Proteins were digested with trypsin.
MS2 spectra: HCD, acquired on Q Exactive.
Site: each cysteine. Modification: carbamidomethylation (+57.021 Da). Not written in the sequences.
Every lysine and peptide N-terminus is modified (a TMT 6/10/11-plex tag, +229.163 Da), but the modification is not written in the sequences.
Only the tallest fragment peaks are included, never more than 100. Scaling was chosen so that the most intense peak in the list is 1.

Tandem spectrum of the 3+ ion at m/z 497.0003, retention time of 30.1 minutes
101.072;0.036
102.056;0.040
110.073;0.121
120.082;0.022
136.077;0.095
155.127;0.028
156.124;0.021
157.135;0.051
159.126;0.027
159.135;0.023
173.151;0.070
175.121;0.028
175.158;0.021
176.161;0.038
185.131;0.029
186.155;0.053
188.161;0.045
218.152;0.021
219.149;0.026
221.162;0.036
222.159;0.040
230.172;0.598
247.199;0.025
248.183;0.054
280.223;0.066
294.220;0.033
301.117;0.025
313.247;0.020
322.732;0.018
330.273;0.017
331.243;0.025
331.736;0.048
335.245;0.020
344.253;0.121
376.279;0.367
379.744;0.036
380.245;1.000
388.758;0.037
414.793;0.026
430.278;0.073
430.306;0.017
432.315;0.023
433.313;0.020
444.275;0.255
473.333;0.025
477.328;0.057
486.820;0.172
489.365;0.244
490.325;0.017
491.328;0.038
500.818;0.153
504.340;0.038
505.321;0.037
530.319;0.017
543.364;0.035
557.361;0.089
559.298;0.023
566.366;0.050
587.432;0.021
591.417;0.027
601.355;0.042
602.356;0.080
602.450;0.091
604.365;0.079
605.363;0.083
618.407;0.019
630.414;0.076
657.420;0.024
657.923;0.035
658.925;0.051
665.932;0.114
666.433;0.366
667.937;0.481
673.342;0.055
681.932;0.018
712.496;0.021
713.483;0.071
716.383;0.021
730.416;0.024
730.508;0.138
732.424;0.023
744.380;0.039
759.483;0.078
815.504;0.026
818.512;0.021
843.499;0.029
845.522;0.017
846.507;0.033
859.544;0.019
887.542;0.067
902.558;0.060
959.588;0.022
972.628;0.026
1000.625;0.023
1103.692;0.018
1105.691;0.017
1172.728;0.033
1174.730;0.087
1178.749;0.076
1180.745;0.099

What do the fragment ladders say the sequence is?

The precursor, m/z 497.0003 with charge state 3+, has neutral mass 1487.979 Da.

Start at 19.018 (water plus a proton) and follow the y series from the C-terminus:
y1 376.279: +357.261 = K(+229.16)
y2 489.365: +113.086 = L/I
y3 602.450: +113.085 = L/I
y4 730.508: +128.058 = Q
y6 902.558: +172.050 = a gap that may be D + G (this step gives no order)
Between the last y ion and the whole peptide (MH+): 586.43 = K(+229.16) with the terminal +229.16

Stepping through the b ions from the N-terminus, beginning from a proton (1.007):
b1 587.432: +586.425 = K(+229.16) with the terminal +229.16
b3 759.483: +172.051 = a gap that may be D + G (this step gives no order)
b4 887.542: +128.059 = Q
b5 1000.625: +113.083 = L/I
Mass difference, last b ion to MH+ minus H2O: 470.35 = a gap that may be K(+229.16) + L/I (this step gives no order)

These steps get as far as K[172.051 Da]QLLK, leaving the gaps open. Each L may be isoleucine.

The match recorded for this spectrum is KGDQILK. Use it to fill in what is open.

GD accounts for the 172.051 gap (calc. 172.048).
The peptide's calculated mass is 1487.964 Da.

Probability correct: 0.99
Annotated peaks: 376.279 [y1] | 489.365 [y2] | 602.450 [y3] | 730.508 [y4] | 902.558 [y6] | 587.432 [b1] | 294.220 [b1^2] | 322.732 [b2^2] | 759.483 [b3] | 380.245 [b3^2] | 887.542 [b4] | 444.275 [b4^2] | 1000.625 [b5] | 500.818 [b5^2] | 557.361 [b6^2] | 712.496 [y4-H2O] | 713.483 [y4-NH3] | 859.544 [a4] | 972.628 [a5] | 491.328 [p-NH3^3] | 301.117 [int GDQ] | 101.072 [imm Q] | 230.172 [cleaved tag]